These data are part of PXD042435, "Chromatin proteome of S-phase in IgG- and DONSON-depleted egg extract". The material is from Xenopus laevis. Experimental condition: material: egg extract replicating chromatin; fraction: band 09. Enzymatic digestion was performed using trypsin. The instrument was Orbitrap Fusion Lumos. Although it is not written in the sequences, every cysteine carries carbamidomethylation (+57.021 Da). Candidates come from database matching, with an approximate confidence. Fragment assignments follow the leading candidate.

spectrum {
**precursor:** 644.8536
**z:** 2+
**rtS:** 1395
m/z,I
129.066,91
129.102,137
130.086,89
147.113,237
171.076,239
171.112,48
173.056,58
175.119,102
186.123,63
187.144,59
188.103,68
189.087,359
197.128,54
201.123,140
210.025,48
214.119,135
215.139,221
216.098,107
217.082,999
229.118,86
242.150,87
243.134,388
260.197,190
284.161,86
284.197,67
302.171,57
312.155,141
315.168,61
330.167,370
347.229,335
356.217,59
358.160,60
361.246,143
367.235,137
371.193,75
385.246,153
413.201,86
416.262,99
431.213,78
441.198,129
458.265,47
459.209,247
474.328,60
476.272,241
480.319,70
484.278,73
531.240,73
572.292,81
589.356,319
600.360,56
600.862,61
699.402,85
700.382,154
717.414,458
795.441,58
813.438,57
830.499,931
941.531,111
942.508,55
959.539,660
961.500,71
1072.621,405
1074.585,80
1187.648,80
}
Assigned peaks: {"b2": 217.082, "y7": 830.499, "y8": 959.539, "y6": 717.414, "y9": 1072.621, "int(LE)": 243.134, "b3": 330.167, "a2": 189.087, "y3": 347.229, "y5": 589.356, "b4": 459.209, "y4": 476.272, "y1": 147.113, "int(LE-CO)": 215.139, "y2": 260.197, "y6-NH3": 700.382, "b3-H2O": 312.155, "int(SL)": 201.123, "y1-H2O": 129.102, "b4-H2O": 441.198, "y8-H2O": 941.531, "y1-NH3": 130.086, "int(LQ)": 242.150, "int(DL)": 229.118, "y6-H2O": 699.402, "b5": 572.292, "y10": 1187.648, "a4": 431.213, "int(ELQ)": 371.193, "int(LELQ)": 484.278, "int(DLE)": 358.160, "int(LEL)": 356.217, "a3": 302.171, "b7": 813.438, "y8-NH3": 942.508, "y4-H2O": 458.265}
Proposed sequence: TDLELQIESLK
Assignment confidence: very high
Other contenders: none
Mods: none
Chemical formula: C56H97N13O21
Theoretical neutral mass: 1287.6922 Da
Mass error: +0.3 ppm
Intensity explained: 77%
Bonds covered: 10 of 10
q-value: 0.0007